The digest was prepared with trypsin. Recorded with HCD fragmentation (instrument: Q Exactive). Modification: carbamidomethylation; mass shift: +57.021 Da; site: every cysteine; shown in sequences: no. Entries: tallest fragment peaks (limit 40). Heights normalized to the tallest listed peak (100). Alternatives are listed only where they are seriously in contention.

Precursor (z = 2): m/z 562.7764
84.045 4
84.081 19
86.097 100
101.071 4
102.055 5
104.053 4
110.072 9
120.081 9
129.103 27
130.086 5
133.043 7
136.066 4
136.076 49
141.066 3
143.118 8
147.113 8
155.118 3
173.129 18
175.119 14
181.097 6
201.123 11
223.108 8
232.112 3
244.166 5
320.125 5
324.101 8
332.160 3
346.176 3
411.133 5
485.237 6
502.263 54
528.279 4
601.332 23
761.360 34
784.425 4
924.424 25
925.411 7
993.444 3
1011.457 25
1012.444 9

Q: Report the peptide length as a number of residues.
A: 9 residues long.

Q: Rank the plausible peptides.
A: ISYCVPTER - 0.99

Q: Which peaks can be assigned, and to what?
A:
  86.097 immonium L/I
  502.263 y4+
  136.076 immonium Y
  761.360 y6+
  924.424 y7+
  1011.457 y8+
  601.332 y5+
  173.129 a2+
  175.119 y1+
  201.123 b2+
  324.101 YC internal
  133.043 immonium C(cam)
  485.237 y4-NH3+
  102.055 immonium E
  411.133 SYC internal
  84.045 immonium E-H2O
  346.176 b3-H2O+
  993.444 y8-H2O+

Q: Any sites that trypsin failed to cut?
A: None present.

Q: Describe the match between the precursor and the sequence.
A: The computed m/z is 562.7739; the error is therefore +4.5 ppm.